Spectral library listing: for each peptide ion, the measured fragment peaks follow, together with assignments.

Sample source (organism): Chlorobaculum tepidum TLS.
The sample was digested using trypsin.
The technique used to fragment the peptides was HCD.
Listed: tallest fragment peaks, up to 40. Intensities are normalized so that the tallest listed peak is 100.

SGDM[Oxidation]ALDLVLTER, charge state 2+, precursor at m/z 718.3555
	183.149:12
	185.129:12
	197.128:30
	199.108:14
	201.123:13
	212.103:13
	215.139:16
	225.123:15
	231.113:26
	232.140:14
	260.088:22 b_3
	303.207:21
	343.500:13
	359.172:43
	361.242:13
	394.173:23
	456.102:12
	494.997:13
	509.227:16
	518.294:24 y_4
	616.376:41
	617.362:21 y_5
	654.432:13
	671.568:14
	686.358:16 precursor-CH4SO^2
	691.297:13
	715.445:18
	730.448:35 y_6
	844.487:20
	845.472:60 y_7
	931.520:39
	942.469:19
	958.557:57 y_8
	963.457:14
	988.541:100
	1003.292:19
	1029.590:30 y_9
	1041.568:16
	1059.578:88
	1187.636:20
Chance of being right: 0.99

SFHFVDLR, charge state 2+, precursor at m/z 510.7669
	185.165:6
	201.123:2
	207.113:20 a_2
	213.160:4
	235.107:2 b_2
	241.852:1
	257.140:11 int(FH-CO)
	271.176:5 y_2-NH3
	274.547:1
	281.563:1
	285.135:16 int(FH)
	288.203:100 y_2
	288.222:2
	297.745:1
	354.156:15 b_3-H2O
	362.172:2 int(FVD)
	366.193:3
	372.167:22 b_3
	384.204:2 int(HFV)
	393.717:22 y_6^2
	403.230:5 y_3
	410.751:1
	467.252:1 y_7^2
	492.696:1
	499.230:17 int(HFVD)
	502.299:11 y_4
	502.336:2
	519.236:4 b_4
	562.306:1
	649.367:56 y_5
	708.367:5
	733.329:4 b_6
	769.402:2 y_6-NH3
	786.426:19 y_6
	807.436:7
	1002.382:2
Chance of being right: 0.99